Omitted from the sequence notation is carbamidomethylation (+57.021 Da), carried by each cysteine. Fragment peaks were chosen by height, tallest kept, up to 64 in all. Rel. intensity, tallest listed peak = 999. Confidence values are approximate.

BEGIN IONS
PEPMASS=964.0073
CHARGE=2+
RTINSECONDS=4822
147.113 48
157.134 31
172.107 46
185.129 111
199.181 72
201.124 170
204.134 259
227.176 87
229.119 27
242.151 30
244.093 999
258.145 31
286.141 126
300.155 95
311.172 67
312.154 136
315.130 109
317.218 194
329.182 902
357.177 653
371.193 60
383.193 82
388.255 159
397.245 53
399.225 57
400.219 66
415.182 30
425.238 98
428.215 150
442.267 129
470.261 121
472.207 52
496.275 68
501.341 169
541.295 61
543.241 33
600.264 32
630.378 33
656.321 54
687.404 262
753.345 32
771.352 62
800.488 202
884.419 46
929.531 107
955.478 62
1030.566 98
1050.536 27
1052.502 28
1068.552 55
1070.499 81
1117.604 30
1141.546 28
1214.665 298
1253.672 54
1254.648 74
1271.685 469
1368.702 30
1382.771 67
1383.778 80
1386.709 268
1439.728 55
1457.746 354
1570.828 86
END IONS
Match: AGDIIADGPSTELGELALGK
Posterior probability: 99%
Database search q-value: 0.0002
Measured neutral mass: 1926.000 Da
What each peak is:
147.113 y1
157.134 int(IA-CO)
185.129 int(IA)
199.181 int(II-CO)
201.124 int(DI-CO)
204.134 y2
227.176 int(II)
229.119 int(DI)
242.151 int(ALG)
244.093 b3
286.141 int(GDI)
300.155 int(IAD)
317.218 y3
329.182 a4
357.177 b4
371.193 int(GELA)
388.255 y4
399.225 int(GDII)
415.182 int(PSTE)
442.267 a5
470.261 b5
501.341 y5
541.295 b6
630.378 y6
656.321 b7
687.404 y7
800.488 y8
929.531 y9
1117.604 y11
1214.665 y12
1253.672 y13-H2O
1254.648 y13-NH3
1271.685 y13
1368.702 y14-H2O
1386.709 y14
1439.728 y15-H2O
1457.746 y15
1570.828 y16

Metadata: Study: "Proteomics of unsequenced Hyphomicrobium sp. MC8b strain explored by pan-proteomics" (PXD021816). Source organism: Hyphomicrobium sp. MC8b. Sample conditions: strain: MC8b; material: cells; medium: mineral minimal medium; time: exponential phase; genome: PRJEB40967. Digestion: trypsin. The data come from Q Exactive HF.